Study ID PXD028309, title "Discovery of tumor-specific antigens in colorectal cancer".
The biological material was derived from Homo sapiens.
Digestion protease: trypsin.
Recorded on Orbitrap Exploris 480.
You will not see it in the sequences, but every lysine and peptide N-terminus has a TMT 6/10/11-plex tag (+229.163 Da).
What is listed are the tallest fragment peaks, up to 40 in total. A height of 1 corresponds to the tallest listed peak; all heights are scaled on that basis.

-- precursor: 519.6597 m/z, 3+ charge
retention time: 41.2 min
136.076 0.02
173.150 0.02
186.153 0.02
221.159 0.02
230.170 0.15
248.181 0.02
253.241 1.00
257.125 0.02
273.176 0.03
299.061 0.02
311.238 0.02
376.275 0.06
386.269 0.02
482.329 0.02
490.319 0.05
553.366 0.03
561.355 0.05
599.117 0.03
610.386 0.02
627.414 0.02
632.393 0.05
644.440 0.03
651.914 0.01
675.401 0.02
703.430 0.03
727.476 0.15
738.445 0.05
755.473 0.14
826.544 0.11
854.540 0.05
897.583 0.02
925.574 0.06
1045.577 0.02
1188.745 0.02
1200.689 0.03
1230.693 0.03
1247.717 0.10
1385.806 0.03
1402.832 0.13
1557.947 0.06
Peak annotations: 376.275 (y1 +K), 490.319 (y2 +N), 561.355 (y3 +A), 632.393 (y4 +A), 703.430 (y5 +A), 386.269 (b1 +R), 627.414 (b4 +IAG), 755.473 (b5 +Q), 854.540 (b6 +V), 925.574 (b7 +A), 482.329 (b2-17), 553.366 (b3-17), 610.386 (b4-17), 738.445 (b5-17), 727.476 (a5), 826.544 (a6), 897.583 (a7), 257.125 (int AGQ), 230.170 (whole tag)
Possible peptides: {"RIAGQVAAANK": "99%"}
Chemical formula: C62[13C]8H123N19[15N]2O18
Mass error: +0.6 ppm
Explained intensity: 40%
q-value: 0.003
Taxon: Homo sapiens
Neutral mass: 1555.957 Da
Peptide ends: one end was not made by the enzyme
Stretches of unproven order: I2-G4